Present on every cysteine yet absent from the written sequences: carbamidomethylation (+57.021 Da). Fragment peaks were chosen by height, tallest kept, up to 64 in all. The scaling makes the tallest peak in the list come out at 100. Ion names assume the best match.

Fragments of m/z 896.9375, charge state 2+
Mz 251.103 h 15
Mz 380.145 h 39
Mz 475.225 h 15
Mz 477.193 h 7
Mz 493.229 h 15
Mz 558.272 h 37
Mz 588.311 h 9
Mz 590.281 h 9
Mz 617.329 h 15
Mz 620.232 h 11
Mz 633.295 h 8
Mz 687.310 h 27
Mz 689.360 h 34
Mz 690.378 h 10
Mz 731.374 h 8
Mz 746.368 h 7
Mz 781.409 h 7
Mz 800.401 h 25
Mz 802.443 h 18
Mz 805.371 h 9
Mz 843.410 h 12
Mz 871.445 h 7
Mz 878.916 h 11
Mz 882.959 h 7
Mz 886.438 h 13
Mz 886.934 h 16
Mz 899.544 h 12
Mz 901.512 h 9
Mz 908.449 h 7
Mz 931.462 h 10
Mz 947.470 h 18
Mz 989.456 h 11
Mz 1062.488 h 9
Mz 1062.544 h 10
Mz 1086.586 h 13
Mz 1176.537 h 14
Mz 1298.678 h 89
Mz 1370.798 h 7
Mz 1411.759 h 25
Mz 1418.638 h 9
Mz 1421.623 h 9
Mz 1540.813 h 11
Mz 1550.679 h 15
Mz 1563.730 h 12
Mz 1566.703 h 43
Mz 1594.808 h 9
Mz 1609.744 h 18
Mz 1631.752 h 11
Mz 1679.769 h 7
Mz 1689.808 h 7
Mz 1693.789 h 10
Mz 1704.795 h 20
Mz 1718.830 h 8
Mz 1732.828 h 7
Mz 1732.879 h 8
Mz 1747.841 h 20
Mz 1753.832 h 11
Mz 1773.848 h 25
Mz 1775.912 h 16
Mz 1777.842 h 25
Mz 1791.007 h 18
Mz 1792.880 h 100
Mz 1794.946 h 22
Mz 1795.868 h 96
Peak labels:
y12+: 1566.703
y4+: 558.272
y5+: 687.310
y6+: 800.401
y7+: 947.470
b5+: 617.329
y9+: 1176.537
y8+: 1062.488
b6+: 731.374
y13+: 1679.769
Top hit: LIFNENDFIEGYYR, 0.99
Mass error: +7.6 ppm
Intensity explained: 18%
Bonds covered: 8 of 13
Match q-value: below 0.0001
Source protein: Chondroitin sulfate N-acetylgalactosaminyltransferase 2 (Csgalnact2, Q8C1F4)
Location: 211-224
Precursor neutral mass: 1791.860 Da

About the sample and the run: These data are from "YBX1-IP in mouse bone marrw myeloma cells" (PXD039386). Organism of origin: Mus musculus. Sample details: material: bone marrow myeloma cells; treatment: immunoprecipitation with anti-YBX1 antibody; extract: YBX1 immunoprecipitate, in-gel trypsin digest. Cleaved with trypsin. Fragment spectra were generated by CID and measured on Q Exactive HF.